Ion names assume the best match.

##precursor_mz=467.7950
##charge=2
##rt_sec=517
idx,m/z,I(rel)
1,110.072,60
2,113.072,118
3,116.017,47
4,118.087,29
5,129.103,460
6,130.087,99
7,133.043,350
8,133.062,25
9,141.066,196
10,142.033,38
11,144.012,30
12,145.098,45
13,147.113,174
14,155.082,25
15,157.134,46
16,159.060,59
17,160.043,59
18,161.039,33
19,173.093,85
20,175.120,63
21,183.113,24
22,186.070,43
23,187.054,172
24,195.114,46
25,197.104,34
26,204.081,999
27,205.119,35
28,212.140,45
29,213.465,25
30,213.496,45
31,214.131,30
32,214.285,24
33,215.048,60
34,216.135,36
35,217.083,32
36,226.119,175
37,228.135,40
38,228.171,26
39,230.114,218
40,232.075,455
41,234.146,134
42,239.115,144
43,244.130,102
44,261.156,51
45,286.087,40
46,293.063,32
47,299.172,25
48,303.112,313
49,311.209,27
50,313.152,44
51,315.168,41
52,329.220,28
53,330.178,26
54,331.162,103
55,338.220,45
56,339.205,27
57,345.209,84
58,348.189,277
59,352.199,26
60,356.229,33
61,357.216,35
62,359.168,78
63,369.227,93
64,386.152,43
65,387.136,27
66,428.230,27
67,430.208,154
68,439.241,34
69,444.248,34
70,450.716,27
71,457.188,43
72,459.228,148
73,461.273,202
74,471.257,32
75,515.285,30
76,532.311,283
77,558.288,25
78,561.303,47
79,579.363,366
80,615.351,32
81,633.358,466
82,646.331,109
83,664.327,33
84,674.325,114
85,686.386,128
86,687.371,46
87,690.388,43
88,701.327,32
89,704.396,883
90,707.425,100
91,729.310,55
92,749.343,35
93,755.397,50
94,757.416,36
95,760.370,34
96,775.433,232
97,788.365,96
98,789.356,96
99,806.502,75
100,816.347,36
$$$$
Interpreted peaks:
ion	m/z
y1	175.120
y3	369.227
y5	579.363
y6	707.425
y7	806.502
b2	228.171
b3	356.229
y3-NH3	352.199
y6-NH3	690.388
b3-H2O	338.220
b3-NH3	339.205
Possible identities: {"KVQPIPPR": "90%"}
PTMs: none; Elemental formula: C43H75N13O10; Calculated monoisotopic mass: 933.5760 Da; Precursor error: -0.6 ppm; Protein: Dipeptidyl peptidase 1 (ctsc, Q6P2V1); Precursor neutral mass: 933.575 Da; Order taken from the database: P4-I5

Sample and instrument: The sample was obtained from Danio rerio. Sample conditions: material: gastrointestinal tract. enzyme=trypsin. MS2 spectra: HCD, acquired on Q Exactive HF.